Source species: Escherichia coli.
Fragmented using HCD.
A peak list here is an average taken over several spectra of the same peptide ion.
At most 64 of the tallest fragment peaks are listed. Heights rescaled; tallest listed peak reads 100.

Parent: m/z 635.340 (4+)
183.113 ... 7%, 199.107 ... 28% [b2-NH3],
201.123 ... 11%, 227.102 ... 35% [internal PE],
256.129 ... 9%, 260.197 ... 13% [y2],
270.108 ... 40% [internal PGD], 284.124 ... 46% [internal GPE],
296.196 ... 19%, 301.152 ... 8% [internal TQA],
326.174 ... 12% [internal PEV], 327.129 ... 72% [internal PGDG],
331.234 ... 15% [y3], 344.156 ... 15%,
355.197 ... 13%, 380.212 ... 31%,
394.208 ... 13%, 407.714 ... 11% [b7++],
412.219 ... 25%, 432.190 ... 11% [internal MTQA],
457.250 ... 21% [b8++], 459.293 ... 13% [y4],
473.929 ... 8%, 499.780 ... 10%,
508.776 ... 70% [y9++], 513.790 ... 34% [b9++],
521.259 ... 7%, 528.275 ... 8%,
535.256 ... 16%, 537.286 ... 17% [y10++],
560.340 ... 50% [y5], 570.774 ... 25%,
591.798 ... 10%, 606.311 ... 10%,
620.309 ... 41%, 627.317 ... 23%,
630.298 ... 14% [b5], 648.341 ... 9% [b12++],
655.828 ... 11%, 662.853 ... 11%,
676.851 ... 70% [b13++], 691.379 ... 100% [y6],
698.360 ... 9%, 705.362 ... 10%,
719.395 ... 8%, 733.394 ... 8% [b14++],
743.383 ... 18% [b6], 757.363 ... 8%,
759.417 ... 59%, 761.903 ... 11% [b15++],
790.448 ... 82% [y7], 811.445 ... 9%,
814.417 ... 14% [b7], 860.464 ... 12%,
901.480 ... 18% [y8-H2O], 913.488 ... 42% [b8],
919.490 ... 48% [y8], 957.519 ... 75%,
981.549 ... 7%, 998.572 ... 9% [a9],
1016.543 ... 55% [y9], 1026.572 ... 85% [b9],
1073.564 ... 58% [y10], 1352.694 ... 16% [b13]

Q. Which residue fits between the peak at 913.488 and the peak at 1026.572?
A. With a residue mass of 113.084, leucine or isoleucine (L/I) matches the gap of 113.084.

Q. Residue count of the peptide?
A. 24 residues long.

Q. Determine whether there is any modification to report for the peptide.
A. No, there is none to report.

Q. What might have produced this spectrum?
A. SKNYHIAVLPGDGIGPEVMTQALK
ID confidence: very high, 99%
Other contenders: none

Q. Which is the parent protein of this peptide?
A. 3-isopropylmalate dehydrogenase (leuB, P30125), residues 2 to 25.

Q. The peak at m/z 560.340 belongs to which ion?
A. It is y5 at m/z 560.340: the last 5 residues (TQALK), charge 1+.

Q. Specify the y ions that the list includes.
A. y2, y3, y4, y5, y6, y7, y8, y9 and y10.

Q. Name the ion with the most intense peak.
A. At m/z 691.379: y6, corresponding to the last 6 residues (MTQALK), charge 1+.